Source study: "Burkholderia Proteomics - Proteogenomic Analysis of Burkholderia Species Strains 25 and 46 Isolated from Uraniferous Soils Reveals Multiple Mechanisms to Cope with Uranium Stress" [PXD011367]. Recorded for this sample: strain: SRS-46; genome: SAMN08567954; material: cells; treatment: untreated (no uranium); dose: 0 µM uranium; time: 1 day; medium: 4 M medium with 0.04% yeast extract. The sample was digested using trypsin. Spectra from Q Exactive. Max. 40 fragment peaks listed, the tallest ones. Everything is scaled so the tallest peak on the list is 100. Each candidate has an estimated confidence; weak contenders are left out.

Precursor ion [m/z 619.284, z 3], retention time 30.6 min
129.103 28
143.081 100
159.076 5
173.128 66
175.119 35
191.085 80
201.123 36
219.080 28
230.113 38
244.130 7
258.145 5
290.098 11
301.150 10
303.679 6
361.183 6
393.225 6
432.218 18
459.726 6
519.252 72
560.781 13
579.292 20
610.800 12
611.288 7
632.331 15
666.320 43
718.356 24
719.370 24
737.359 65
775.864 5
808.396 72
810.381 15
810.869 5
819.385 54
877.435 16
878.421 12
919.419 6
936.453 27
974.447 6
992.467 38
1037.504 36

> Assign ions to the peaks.
internal AA = 143.081 | a2+ = 191.085 | y5+ = 519.252 | internal SL-CO = 173.128 | y16++ = 819.385 | y13-NH3++ = 666.320 | y10+ = 992.467 | internal SAA = 230.113 | internal SL = 201.123 | y1+ = 175.119 | b2+ = 219.080 | y14++ = 718.356 | y7+ = 719.370 | y4+ = 432.218 | y9+ = 877.435 | y6+ = 632.331 | y16-H2O++ = 810.381 | y11++ = 560.781 | internal SDS = 290.098 | internal KN(+0.98)G = 301.150 | internal DK = 244.130 | y3+ = 361.183 | y10-H2O+ = 974.447 | y16-NH3++ = 810.869 | y15++ = 775.864 | internal GT = 159.076

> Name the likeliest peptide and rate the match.
SMSDSLDKN(+0.98)GTSLSAADR
Reliability: 98%

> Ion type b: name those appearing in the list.
b2.

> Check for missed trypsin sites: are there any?
1 altogether: after K8.